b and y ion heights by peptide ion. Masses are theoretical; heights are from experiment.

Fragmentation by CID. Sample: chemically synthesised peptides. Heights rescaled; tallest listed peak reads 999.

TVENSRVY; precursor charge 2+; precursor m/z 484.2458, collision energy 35
'182.081': 230 (y1)
'201.123': 320 (b2)
'281.150': 70 (y2)
'330.166': 60 (b3)
'344.175': 20 (b6++)
'384.188': 200 (y6++)
'393.709': 240 (b7++)
'433.722': 10 (y7++)
'437.251': 40 (y3)
'444.209': 30 (b4)
'524.283': 60 (y4)
'531.241': 10 (b5)
'638.326': 170 (y5)
'687.342': 130 (b6)
'767.368': 999 (y6)
'786.410': 340 (b7)

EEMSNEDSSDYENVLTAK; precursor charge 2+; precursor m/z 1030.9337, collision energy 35
'319.198': 190 (y3)
'390.133': 30 (b3)
'432.282': 430 (y4)
'477.165': 20 (b4)
'531.350': 120 (y5)
'570.283': 20 (y10++)
'591.208': 40 (b5)
'613.799': 20 (y11++)
'645.393': 390 (y6)
'720.250': 130 (b6)
'735.833': 10 (y13++)
'774.436': 450 (y7)
'792.855': 30 (y14++)
'835.277': 180 (b7)
'836.371': 170 (y15++)
'901.891': 699 (y16++)
'922.309': 130 (b8)
'937.499': 420 (y8)
'966.412': 70 (y17++)
'1009.341': 210 (b9)
'1052.526': 460 (y9)
'1124.368': 150 (b10)
'1139.558': 679 (y10)
'1226.590': 759 (y11)
'1287.432': 90 (b11)
'1341.617': 999 (y12)
'1416.474': 120 (b12)
'1470.659': 330 (y13)
'1530.517': 40 (b13)
'1584.702': 170 (y14)
'1629.586': 160 (b14)
'1671.734': 170 (y15)
'1742.670': 110 (b15)
'1802.775': 20 (y16)
'1843.717': 40 (b16)
'1914.755': 50 (b17)

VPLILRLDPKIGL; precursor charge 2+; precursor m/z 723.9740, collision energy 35
'509.326': 20 (b9++)
'527.355': 619 (y5)
'573.374': 90 (b10++)
'629.916': 300 (b11++)
'658.427': 100 (b12++)
'674.440': 30 (y12++)
'692.482': 40 (b6)
'805.566': 30 (b7)
'920.593': 999 (b8)
'1024.651': 10 (y9)
'1145.740': 40 (b10)

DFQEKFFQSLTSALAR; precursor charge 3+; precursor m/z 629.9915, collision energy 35
'246.156': 40 (y2)
'263.103': 20 (b2)
'309.682': 20 (y6++)
'359.240': 80 (y3)
'391.161': 10 (b3)
'430.277': 90 (y4)
'473.769': 10 (y9++)
'517.309': 160 (y5)
'520.204': 30 (b4)
'535.751': 70 (b8++)
'547.304': 10 (y10++)
'579.267': 80 (b9++)
'618.357': 999 (y6)
'620.838': 50 (y11++)
'635.809': 10 (b10++)
'648.299': 30 (b5)
'684.885': 20 (y12++)
'686.333': 180 (b11++)
'729.849': 30 (b12++)
'731.441': 40 (y7)
'749.407': 30 (y13++)
'765.367': 80 (b13++)
'795.367': 40 (b6)
'813.436': 80 (y14++)
'818.473': 50 (y8)
'821.909': 110 (b14++)
'857.428': 30 (b15++)
'942.436': 40 (b7)
'1070.494': 20 (b8)
'1157.526': 20 (b9)

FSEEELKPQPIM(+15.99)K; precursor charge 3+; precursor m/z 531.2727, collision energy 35
'235.108': 189 (b2)
'364.150': 33 (b3)
'365.202': 200 (y6++)
'429.249': 222 (y7++)
'432.211': 11 (b7++)
'485.791': 189 (y8++)
'493.193': 55 (b4)
'504.285': 144 (y4)
'550.313': 278 (y9++)
'614.834': 744 (y10++)
'622.235': 44 (b5)
'679.355': 999 (y11++)
'723.353': 588 (b12++)
'729.396': 222 (y6)
'735.320': 67 (b6)
'863.415': 33 (b7)